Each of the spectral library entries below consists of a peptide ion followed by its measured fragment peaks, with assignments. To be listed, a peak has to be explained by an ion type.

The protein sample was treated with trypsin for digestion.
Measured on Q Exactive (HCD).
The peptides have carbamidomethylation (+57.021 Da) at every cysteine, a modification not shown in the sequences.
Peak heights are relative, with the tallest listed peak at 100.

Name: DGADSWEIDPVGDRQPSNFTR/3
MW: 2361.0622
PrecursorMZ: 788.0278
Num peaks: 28
173.055 18 b2
175.119 3 y1
203.066 3 DS internal
216.098 3 a3
244.092 14 b3
341.109 3 b4-H2O
359.119 12 b4
403.161 2 SWE internal
428.141 6 b5-H2O
446.151 8 b5
503.264 6 y8²⁺
589.289 5 y10²⁺
604.234 3 a6
614.218 6 b6-H2O
632.229 2 b6
678.836 3 y12-NH3²⁺
687.349 100 y12²⁺
721.361 3 y6
743.260 4 b7-H2O
744.862 28 y13²⁺
761.270 4 b7
801.404 36 y14²⁺
856.919 6 y15-H2O²⁺
865.925 52 y15²⁺
958.964 34 y16²⁺
1002.481 25 y17²⁺
1050.988 2 y18-H2O²⁺
1059.994 20 y18²⁺
Est. probability: 0.99

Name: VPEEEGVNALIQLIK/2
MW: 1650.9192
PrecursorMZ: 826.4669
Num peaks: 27
129.102 27 y1-H2O
147.113 29 y1
169.133 22 a2
197.128 30 b2
199.108 14 PE-CO internal
227.102 36 PE internal
242.149 16 IQ internal
260.196 24 y2
326.170 23 b3
356.145 33 PEE internal
373.280 13 y3
455.212 19 b4
485.186 22 PEEE internal
501.340 27 y4
584.260 14 b5
614.422 15 y5
641.274 18 b6
727.506 13 y6
776.932 100 y14²⁺
798.553 14 y7
912.588 39 y8
925.426 12 b9
1038.506 17 b10
1068.687 43 y10
1197.721 26 y11
1326.766 24 y12
1455.806 22 y13
Est. probability: 0.99